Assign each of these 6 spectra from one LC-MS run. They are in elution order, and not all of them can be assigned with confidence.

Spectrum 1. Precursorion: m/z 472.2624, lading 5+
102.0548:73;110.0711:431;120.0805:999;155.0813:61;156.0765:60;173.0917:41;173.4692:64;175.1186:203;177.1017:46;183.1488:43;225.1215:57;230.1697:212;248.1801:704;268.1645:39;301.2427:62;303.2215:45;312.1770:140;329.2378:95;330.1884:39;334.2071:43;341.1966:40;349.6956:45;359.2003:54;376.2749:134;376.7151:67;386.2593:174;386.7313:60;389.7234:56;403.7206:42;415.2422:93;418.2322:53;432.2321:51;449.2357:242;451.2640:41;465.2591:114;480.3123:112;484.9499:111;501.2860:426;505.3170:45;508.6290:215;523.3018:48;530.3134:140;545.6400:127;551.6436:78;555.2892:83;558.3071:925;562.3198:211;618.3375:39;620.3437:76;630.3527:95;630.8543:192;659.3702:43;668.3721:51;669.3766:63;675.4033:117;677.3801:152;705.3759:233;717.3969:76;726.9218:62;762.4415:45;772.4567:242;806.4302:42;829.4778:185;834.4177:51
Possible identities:
1. (+229.16)-MGLLAGGSHGPTTTLEDLK(+229.16) picked at isotope +1 | tentative
Fragment matches: imm E = 102.0548 | imm H = 110.0711 | cleaved tag = 230.1697 | y1+ = 376.2749 | y5-NH3++ = 415.2422 | b2+ = 418.2322 | b13++ = 705.3759 | b6+ = 772.4567 | b7+ = 829.4778

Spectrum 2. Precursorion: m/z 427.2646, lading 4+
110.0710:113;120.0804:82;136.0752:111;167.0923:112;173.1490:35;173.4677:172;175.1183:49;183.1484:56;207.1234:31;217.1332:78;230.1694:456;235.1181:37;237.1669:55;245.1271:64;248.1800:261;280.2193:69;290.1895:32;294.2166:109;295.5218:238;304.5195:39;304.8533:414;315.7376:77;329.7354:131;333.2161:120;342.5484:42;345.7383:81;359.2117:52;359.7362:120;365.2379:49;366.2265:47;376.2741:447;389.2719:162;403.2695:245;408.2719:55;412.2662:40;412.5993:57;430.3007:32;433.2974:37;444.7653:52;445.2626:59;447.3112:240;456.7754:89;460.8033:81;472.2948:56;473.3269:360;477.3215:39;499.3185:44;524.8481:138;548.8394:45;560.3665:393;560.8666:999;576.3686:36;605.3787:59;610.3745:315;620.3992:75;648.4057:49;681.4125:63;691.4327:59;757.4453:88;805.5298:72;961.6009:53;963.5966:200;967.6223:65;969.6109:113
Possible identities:
1. (+229.16)-K(+229.16)MH(+57.02)LAYAK(+229.16) | fair
Fragment matches: imm H = 110.0710 | imm Y = 136.0752 | cleaved tag = 230.1694 | b1++ = 294.2166 | b3+++ = 304.8533 | b4+++ = 342.5484 | b2++ = 359.7362 | b5+++ = 366.2265 | y1+ = 376.2741 | y2+ = 447.3112 | b3++ = 456.7754 | b5++ = 548.8394 | y3+ = 610.3745 | y4+ = 681.4125

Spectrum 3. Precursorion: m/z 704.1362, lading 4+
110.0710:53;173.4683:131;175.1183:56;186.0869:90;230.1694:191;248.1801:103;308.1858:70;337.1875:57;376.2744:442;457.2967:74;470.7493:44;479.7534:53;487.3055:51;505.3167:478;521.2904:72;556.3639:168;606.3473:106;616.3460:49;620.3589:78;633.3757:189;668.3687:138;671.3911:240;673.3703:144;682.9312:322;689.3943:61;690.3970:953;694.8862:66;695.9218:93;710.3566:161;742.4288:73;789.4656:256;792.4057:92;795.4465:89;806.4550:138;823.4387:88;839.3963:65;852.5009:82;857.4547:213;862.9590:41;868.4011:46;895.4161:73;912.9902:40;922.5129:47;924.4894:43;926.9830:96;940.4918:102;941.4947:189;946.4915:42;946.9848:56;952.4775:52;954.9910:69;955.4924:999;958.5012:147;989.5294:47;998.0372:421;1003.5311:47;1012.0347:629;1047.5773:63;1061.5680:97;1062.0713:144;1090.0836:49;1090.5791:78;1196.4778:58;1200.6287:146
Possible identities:
1. (+229.16)-GLGVDADTLEPRPSSQGLVGQEK(+229.16) picked at isotope +2 | firm
Fragment matches: internal QG = 186.0869 | cleaved tag = 230.1694 | y3-H2O++ = 308.1858 | y4-NH3++ = 337.1875 | y1+ = 376.2744 | b3+ = 457.2967 | y2-H2O+ = 487.3055 | y2+ = 505.3167 | b4+ = 556.3639 | y3-NH3+ = 616.3460 | y3+ = 633.3757 | b5+ = 671.3911 | y4-NH3+ = 673.3703 | y4+ = 690.3970 | b6+ = 742.4288 | y5+ = 789.4656 | y13++ = 806.4550 | b7+ = 857.4547 | b15++ = 862.9590 | b16++ = 926.9830 | b8-H2O+ = 940.4918 | b8-H2O+ isotope = 941.4947 | b17-H2O++ = 946.4915 | b17-NH3++ = 946.9848 | b17++ = 955.4924 | b8+ = 958.5012 | b18++ = 1012.0347 | b19++ = 1061.5680 | y18-H2O++ = 1062.0713 | b20++ = 1090.0836 | b20++ isotope = 1090.5791 | b10+ = 1200.6287

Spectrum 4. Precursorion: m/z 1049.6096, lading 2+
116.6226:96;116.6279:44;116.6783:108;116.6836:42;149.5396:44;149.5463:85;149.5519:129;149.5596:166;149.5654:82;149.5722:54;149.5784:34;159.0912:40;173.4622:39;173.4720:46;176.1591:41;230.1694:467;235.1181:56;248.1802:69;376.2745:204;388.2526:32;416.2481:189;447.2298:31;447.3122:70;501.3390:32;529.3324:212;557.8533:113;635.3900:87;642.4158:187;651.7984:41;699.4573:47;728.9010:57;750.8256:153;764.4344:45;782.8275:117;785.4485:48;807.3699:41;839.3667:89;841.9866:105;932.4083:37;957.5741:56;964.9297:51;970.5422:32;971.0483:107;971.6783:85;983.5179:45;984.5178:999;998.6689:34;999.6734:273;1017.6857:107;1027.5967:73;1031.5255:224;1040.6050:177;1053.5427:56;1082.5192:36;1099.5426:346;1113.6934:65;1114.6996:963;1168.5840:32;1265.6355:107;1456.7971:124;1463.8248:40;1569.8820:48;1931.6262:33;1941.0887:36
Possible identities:
1. (+229.16)-WLIK(+229.16)N(+0.98)GYESTAK(+229.16) | firm
Fragment matches: imm W = 159.0912 | cleaved tag = 230.1694 | y1+ = 376.2745 | a1+ = 388.2526 | b1+ = 416.2481 | y2+ = 447.3122 | a2+ = 501.3390 | b2+ = 529.3324 | y4+ = 635.3900 | b3+ = 642.4158 | internal LIK(+229.16)N(+0.98) = 699.4573 | y9++ = 728.9010 | y5+ = 764.4344 | y10++ = 785.4485 | y11++ = 841.9866 | a4+ = 971.6783 | y7+ = 984.5178 | b4+ = 999.6734 | precursor-H2O++ = 1040.6050 | y8-NH3+ = 1082.5192 | y8+ = 1099.5426 | b5+ = 1114.6996 | y9+ = 1456.7971 | b8+ = 1463.8248 | y10+ = 1569.8820

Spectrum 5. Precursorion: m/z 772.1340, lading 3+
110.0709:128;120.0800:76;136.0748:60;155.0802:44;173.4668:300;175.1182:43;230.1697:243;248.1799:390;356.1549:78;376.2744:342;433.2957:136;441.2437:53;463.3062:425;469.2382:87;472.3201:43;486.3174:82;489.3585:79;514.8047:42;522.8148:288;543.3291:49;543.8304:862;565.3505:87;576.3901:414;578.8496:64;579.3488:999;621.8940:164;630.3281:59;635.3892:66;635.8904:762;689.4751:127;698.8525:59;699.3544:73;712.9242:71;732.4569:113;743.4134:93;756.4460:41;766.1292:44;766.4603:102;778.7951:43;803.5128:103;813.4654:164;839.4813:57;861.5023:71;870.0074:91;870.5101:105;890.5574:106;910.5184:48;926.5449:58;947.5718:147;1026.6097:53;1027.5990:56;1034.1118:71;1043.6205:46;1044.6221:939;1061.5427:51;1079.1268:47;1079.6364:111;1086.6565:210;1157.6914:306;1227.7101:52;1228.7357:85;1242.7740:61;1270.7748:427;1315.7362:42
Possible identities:
1. TK(+229.16)AQSIIDALPGSNLLSK(+229.16) | good
Fragment matches: cleaved tag = 230.1697 | y1+ = 376.2744 | y2+ = 463.3062 | b7++ = 486.3174 | y8++ = 522.8148 | b8++ = 543.8304 | y3+ = 576.3901 | b9++ = 579.3488 | b10++ = 635.8904 | y4+ = 689.4751 | b12++ = 712.9242 | b13++ = 756.4460 | precursor-H2O+++ = 766.1292 | precursor-NH3+++ = 766.4603 | y5+ = 803.5128 | b14++ = 813.4654 | b15-NH3++ = 861.5023 | b15++ = 870.0074 | b15++ isotope = 870.5101 | y6+ = 890.5574 | b16++ = 926.5449 | y7+ = 947.5718 | y8-H2O+ = 1026.6097 | y8-NH3+ = 1027.5990 | y8+ = 1044.6221 | b8+ = 1086.6565 | b9+ = 1157.6914 | y10+ = 1228.7357 | a10+ = 1242.7740 | b10+ = 1270.7748

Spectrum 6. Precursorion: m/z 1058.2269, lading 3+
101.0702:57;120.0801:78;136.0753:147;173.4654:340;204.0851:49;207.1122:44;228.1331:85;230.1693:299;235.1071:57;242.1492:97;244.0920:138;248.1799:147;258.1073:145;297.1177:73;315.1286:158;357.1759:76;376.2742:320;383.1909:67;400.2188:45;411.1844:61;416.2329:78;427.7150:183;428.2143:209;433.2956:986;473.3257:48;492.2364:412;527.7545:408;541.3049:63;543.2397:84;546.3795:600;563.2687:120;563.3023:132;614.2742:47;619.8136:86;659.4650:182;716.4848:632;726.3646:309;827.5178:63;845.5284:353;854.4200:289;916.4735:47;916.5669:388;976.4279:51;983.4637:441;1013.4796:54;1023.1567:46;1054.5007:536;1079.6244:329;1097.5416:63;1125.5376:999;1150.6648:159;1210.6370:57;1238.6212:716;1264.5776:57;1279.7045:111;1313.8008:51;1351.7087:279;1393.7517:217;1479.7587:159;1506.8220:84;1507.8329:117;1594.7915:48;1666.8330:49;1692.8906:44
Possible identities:
1. (+229.16)-GEFYQEAAILQN(+0.98)AINEAYAEGLIGK(+229.16) picked at isotope +1 | fair
2. (+229.16)-GEFYQEAAILQNAINEAYAEGLIGK(+229.16) picked at isotope +2 | speculative
Deamidation and a 13C precursor both add about 1 Da.
Fragment matches, taking the likeliest candidate: imm Q = 101.0702 | imm F = 120.0801 | imm Y = 136.0753 | internal AY-CO = 207.1122 | internal IN = 228.1331 | cleaved tag = 230.1693 | internal AY = 235.1071 | internal LQ = 242.1492 | internal QN(+0.98) = 244.0920 | internal QE = 258.1073 | internal QN(+0.98)A = 315.1286 | internal LQN(+0.98) = 357.1759 | y1+ = 376.2742 | b2+ = 416.2329 | internal LQN(+0.98)A = 428.2143 | y2+ = 433.2956 | y3+ = 546.3795 | b3+ = 563.3023 | y4+ = 659.4650 | y5+ = 716.4848 | b4+ = 726.3646 | y6-H2O+ = 827.5178 | y6+ = 845.5284 | b5+ = 854.4200 | y7+ = 916.5669 | b6+ = 983.4637 | b7+ = 1054.5007 | y8+ = 1079.6244 | a8+ = 1097.5416 | b8+ = 1125.5376 | y9+ = 1150.6648 | b9+ = 1238.6212 | y10+ = 1279.7045 | b10+ = 1351.7087 | y11+ = 1393.7517 | b11+ = 1479.7587 | y12+ = 1506.8220 | y12+ isotope = 1507.8329 | b12+ = 1594.7915 | y14+ = 1692.8906

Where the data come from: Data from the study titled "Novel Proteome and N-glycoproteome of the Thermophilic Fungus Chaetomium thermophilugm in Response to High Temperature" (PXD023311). The sample analysed here came from Thermochaetoides thermophila. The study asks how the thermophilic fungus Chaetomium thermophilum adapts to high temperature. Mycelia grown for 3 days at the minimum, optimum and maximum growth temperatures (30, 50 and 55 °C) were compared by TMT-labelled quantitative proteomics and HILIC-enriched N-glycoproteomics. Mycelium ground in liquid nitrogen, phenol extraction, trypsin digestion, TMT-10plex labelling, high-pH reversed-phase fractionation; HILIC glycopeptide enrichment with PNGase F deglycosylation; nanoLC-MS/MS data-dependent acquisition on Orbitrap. Digestion: trypsin. MS/MS on Q Exactive Plus, fragmentation by HCD.